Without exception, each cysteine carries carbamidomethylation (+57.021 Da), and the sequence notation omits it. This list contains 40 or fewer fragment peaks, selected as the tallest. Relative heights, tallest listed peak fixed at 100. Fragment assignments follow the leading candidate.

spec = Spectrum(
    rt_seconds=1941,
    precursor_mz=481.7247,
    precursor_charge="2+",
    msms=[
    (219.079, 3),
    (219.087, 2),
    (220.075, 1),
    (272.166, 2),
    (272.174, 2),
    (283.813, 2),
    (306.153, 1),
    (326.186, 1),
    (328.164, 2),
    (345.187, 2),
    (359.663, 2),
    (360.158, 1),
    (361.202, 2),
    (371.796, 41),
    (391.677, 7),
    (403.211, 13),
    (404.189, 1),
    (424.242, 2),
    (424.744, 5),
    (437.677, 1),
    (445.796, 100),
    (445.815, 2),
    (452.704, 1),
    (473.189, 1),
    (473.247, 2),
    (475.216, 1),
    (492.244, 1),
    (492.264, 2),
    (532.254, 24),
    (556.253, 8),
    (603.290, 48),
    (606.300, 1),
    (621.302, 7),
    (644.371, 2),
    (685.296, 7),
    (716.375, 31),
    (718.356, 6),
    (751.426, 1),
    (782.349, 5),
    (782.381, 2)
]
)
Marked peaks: [(272.174, "y2 +PR"), (403.211, "y3 +M"), (532.254, "y4 +E"), (603.290, "y5 +A"), (716.375, "y6 +L"), (360.158, "b3 +DML"), (219.079, "a2")]
Top hit: DMLAEMPR
Est. probability: 99%
Modified residues: none
Formula: C39H67N11O13S2
Theoretical neutral mass: 961.4361 Da
Precursor error: -1.3 ppm
Explained intensity: 35%
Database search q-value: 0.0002
Source protein: Gluconate 2-dehydrogenase (CCNA_02230, A0A0H3C9W1)
Residues: 65-72
Neutral mass: 961.435 Da

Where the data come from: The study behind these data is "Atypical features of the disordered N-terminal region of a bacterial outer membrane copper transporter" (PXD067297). Sample organism: Caulobacter vibrioides NA1000. Conditions of this sample: strain: NA1000; medium: PYE. Cleaved with trypsin. For these measurements the instrument was timsTOF Pro.